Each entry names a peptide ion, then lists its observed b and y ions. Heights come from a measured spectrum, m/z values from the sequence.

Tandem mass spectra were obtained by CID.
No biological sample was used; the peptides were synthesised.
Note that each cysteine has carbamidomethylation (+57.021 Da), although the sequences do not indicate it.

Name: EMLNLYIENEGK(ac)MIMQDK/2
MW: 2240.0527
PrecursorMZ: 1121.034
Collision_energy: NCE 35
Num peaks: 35
374.174 1 b3
390.198 9 y3
488.217 3 b4
521.239 56 y4
601.301 10 b5
618.292 2 y10++
634.323 21 y5
764.365 13 b6
765.363 39 y6
804.376 3 b13++
820.887 3 y13++
860.918 2 b14++
877.449 16 b7
926.438 2 b15++
934.450 5 y15++
935.469 17 y7
990.467 5 b16++
990.992 12 y16++
992.490 63 y8
1006.491 13 b8
1056.512 8 y17++
1235.576 61 y10
1249.577 15 b10
1306.598 4 b11
1364.618 100 y11
1476.704 17 b12
1477.703 86 y12
1607.744 18 b13
1640.766 50 y13
1720.828 40 b14
1753.850 8 y14
1851.869 11 b15
1867.893 2 y15
1979.927 10 b16
1980.977 2 y16

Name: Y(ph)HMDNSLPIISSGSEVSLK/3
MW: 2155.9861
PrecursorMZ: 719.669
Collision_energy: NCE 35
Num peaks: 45
256.572 2 b3++
260.197 5 y2
288.174 2 y5++
314.085 1 b4++
331.690 1 y6++
347.229 22 y3
360.200 2 y7++
381.096 2 b2
414.623 3 b6++
446.297 13 y4
447.232 3 y9++
471.165 10 b7++
503.774 9 y10++
512.136 1 b3
519.691 16 b8++
560.316 2 y11++
575.340 12 y5
576.233 23 b9++
608.843 100 y12++
627.163 5 b4
632.775 74 b10++
662.372 22 y6
665.385 7 y13++
676.291 43 b11++
708.901 13 y14++
741.206 3 b5
748.318 8 b13++
791.834 8 b14++
806.425 37 y8
823.436 2 y16++
828.238 5 b6
856.355 14 b15++
888.956 5 y17++
893.457 51 y9
905.890 28 b16++
941.322 53 b7
949.406 26 b17++
957.485 6 y18++
1005.948 17 b18++
1006.542 28 y10
1119.626 4 y11
1151.459 13 b9
1216.678 13 y12
1264.543 4 b10
1351.575 1 b11

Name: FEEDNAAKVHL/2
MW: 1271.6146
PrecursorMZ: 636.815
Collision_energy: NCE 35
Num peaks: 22
269.161 28 y2
277.118 29 b2
368.229 15 y3
376.724 4 y7++
406.161 8 b3
434.238 4 y8++
453.204 5 b8++
496.324 25 y4
498.759 55 y9++
502.738 2 b9++
521.188 18 b4
563.280 23 y10++
567.361 32 y5
571.267 100 b10++
706.268 9 b6
752.441 24 y7
777.305 7 b7
867.468 25 y8
905.400 6 b8
996.511 31 y9
1004.468 34 b9
1125.553 3 y10

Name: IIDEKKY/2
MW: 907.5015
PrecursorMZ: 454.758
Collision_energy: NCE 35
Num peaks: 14
182.081 6 y1
227.175 20 b2
310.176 6 y2
341.674 6 y5++
342.202 9 b3
364.221 2 b6++
398.216 28 y6++
438.271 10 y3
471.245 3 b4
567.314 9 y4
599.340 3 b5
682.341 100 y5
727.435 10 b6
795.425 10 y6

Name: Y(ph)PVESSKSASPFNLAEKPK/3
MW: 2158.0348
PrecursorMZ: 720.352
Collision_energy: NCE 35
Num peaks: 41
244.166 7 y2
341.090 15 b2
343.216 2 y6++
372.261 11 y3
400.237 4 y7++
440.158 9 b3
473.771 2 y8++
501.303 8 y4
515.218 2 b9++
522.298 21 y9++
558.734 8 b10++
565.814 12 y10++
569.201 22 b4
572.340 31 y5
601.332 9 y11++
607.260 28 b11++
644.848 11 y12++
656.233 15 b5
680.795 5 b12++
685.424 17 y6
708.896 53 y13++
737.816 6 b13++
743.265 3 b6
752.412 11 y14++
794.358 11 b14++
795.928 77 y15++
799.467 22 y7
829.877 5 b15++
860.449 100 y16++
871.360 6 b7
894.398 10 b16++
909.983 34 y17++
946.536 6 y8
958.392 13 b8
1006.972 4 b18++
1029.429 5 b9
1043.588 17 y9
1116.461 12 b10
1130.620 4 y10
1288.690 2 y12
1360.582 2 b12

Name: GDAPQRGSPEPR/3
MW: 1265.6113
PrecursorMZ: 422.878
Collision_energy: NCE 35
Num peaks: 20
173.056 5 b2
244.093 16 b3
249.637 37 y4++
272.172 5 y2
293.153 1 y5++
313.156 3 b6++
321.664 1 y6++
341.146 3 b4
341.667 35 b7++
385.183 76 b8++
399.714 7 y7++
401.214 4 y3
463.744 6 y8++
469.204 2 b5
498.267 90 y4
512.270 100 y9++
547.789 29 y10++
585.299 1 y5
642.321 2 y6
769.359 7 b8

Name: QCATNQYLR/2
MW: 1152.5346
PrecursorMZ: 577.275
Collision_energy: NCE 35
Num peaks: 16
175.119 31 y1
288.203 54 y2
289.096 21 b2
290.166 1 y4++
360.134 8 b3
397.711 9 y6++
451.266 94 y3
461.181 6 b4
513.245 11 y8++
693.368 100 y5
703.283 4 b6
794.416 88 y6
865.453 88 y7
866.346 23 b7
979.430 11 b8
1025.483 4 y8

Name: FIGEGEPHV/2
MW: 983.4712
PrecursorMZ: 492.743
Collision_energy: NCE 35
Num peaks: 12
261.160 25 b2
318.181 3 b3
352.198 11 y3
419.209 5 y8++
434.203 6 b8++
447.224 9 b4
481.241 1 y4
538.262 15 y5
633.288 4 b6
667.305 4 y6
724.326 100 y7
837.410 1 y8

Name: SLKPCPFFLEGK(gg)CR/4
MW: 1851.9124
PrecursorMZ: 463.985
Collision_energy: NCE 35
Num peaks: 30
175.119 2 y1
201.123 8 b2
289.147 2 y3++
293.655 9 b5++
317.658 9 y4++
329.218 2 b3
335.150 8 y2
342.181 8 b6++
382.179 5 y5++
390.862 2 y8+++
415.715 7 b7++
423.213 32 y9+++
426.271 4 b4
438.721 14 y6++
489.249 5 b8++
508.908 7 y11+++
512.256 32 y7++
545.791 10 b9++
551.606 100 y12+++
560.274 1 b13+++
577.287 3 y3
586.302 24 b5
589.301 8 y13+++
610.313 2 b10++
634.309 58 y4
638.823 2 b11++
683.354 1 b6
762.858 2 y11++
763.352 10 y5
830.423 3 b7

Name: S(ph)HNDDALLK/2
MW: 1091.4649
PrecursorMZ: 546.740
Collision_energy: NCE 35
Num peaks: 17
260.197 21 y2
305.065 31 b2
360.603 2 b6++
373.281 10 y3
417.145 4 b7++
419.107 8 b3
444.318 100 y4
463.241 29 y8++
473.687 8 b8++
534.134 16 b4
559.345 41 y5
649.161 32 b5
674.372 58 y6
720.198 8 b6
788.415 100 y7
833.283 19 b7
946.367 29 b8